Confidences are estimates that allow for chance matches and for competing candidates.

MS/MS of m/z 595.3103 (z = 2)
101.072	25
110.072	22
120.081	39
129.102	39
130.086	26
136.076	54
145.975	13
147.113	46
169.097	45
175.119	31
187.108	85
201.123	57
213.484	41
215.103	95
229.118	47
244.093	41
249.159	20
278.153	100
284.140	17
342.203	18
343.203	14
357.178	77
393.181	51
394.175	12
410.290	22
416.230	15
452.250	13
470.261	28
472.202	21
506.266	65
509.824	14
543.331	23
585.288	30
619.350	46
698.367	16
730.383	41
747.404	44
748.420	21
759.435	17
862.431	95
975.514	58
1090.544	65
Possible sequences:
* VDLDQLLDMK: 99%
PTMs: none
Elemental formula: C51H88N12O18S
Monoisotopic mass: 1188.6060 Da
Precursor mass error: +0.0 ppm
Explained intensity: 71%
Backbone bonds with an ion: 9 of 9
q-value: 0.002
Specificity: one end was not made by the enzyme
Peak identities: 147.113 [y1+]; 278.153 [y2+]; 393.181 [y3+]; 506.266 [y4+]; 619.350 [y5+]; 747.404 [y6+]; 862.431 [y7+]; 975.514 [y8+]; 1090.544 [y9+]; 215.103 [b2+]; 129.102 [y1-H2O+]; 130.086 [y1-NH3+]; 730.383 [y6-NH3+]; 187.108 [a2+]; 201.123 [DL-CO internal]; 229.118 [DL internal]; 244.093 [DQ internal]; 342.203 [LLD internal]; 357.178 [LDQ internal]; 470.261 [LDQL internal]; 472.202 [DLDQ internal]; 101.072 [immonium Q]

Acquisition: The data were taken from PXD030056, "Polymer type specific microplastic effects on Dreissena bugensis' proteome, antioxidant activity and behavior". The sample under study is from Dreissena rostriformis bugensis. The sample: material: digestive gland. Cleavage enzyme: trypsin. The spectra were recorded on Q Exactive HF-X.